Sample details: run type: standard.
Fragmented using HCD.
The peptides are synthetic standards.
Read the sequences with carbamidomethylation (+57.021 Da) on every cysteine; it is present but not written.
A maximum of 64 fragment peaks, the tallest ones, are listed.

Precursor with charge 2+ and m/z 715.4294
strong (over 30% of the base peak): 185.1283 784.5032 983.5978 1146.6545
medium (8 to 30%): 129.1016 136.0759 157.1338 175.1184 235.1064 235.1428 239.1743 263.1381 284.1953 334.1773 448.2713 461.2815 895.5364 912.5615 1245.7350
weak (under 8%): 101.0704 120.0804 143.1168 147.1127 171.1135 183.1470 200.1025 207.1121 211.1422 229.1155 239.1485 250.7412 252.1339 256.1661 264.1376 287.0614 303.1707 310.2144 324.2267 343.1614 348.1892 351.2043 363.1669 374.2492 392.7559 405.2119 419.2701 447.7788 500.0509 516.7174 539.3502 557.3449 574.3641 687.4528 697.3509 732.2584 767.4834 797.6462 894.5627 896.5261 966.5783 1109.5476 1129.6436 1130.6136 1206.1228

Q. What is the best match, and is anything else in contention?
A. IAVYAQPIISKAR
Probability: 99%
Alternatives: none close

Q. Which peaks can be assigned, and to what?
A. y1 at 175.1184, y3 at 374.2492, y4 at 461.2815, y5 at 574.3641, y6 at 687.4528, y7 at 784.5032, y7++ at 392.7559, y8 at 912.5615, y9 at 983.5978, y10 at 1146.6545, y11 at 1245.7350, b2 at 185.1283, b3 at 284.1953, y5-NH3 at 557.3449, y7-NH3 at 767.4834, y8-H2O at 894.5627, y8-NH3 at 895.5364, y8-H2O++ at 447.7788, y8-NH3++ at 448.2713, y9-NH3 at 966.5783, y10-NH3 at 1129.6436, a2 at 157.1338, int(AV-CO) at 143.1168, int(AV) at 171.1135, int(PI-CO) at 183.1470, int(AQ) at 200.1025, int(YA-CO) at 207.1121, int(PI) at 211.1422, int(YA) at 235.1064, int(VY-CO) at 235.1428, int(VY) at 263.1381, int(PII) at 324.2267, int(AVY) at 334.1773, int(YAQ) at 363.1669, int(AVYA) at 405.2119, int(PIISK) at 539.3502, imm. Q at 101.0704, imm. Y at 136.0759